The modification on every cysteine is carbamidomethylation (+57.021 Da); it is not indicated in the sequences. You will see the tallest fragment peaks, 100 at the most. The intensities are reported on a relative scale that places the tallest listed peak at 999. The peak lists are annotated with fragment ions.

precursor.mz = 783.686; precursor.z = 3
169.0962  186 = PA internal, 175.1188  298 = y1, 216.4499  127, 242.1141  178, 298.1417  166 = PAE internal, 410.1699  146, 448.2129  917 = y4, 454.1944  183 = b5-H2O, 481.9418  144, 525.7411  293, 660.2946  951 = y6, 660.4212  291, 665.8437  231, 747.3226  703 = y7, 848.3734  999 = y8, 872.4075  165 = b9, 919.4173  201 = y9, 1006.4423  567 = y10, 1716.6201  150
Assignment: SSPAENKGTPDGTTSATSPDTGDR (confidence 0.90)
Intensity explained: 77%
Cleavages seen: 8 of 23
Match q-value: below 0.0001
Protein: Dihydrolipoamide acetyltransferase component of pyruvate dehydrogenase complex (DHLTA_1, B7FP61)
Position in protein: 168-191
Protein's organism: Phaeodactylum tricornutum
Observed mass: 2348.036 Da

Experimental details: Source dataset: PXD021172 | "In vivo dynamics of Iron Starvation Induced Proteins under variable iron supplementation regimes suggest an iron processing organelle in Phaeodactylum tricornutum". The biological source of the sample is Phaeodactylum tricornutum. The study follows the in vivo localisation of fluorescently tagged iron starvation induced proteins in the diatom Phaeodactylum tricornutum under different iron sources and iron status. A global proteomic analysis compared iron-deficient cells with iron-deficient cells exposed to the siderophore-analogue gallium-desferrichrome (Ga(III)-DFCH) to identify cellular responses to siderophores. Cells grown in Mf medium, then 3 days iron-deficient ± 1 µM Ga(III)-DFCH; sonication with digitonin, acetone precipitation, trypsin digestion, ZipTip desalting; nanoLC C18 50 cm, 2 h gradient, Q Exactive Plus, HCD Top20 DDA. Sample details: material: cells. Digested with trypsin. Tandem mass spectra were obtained on Q Exactive Plus.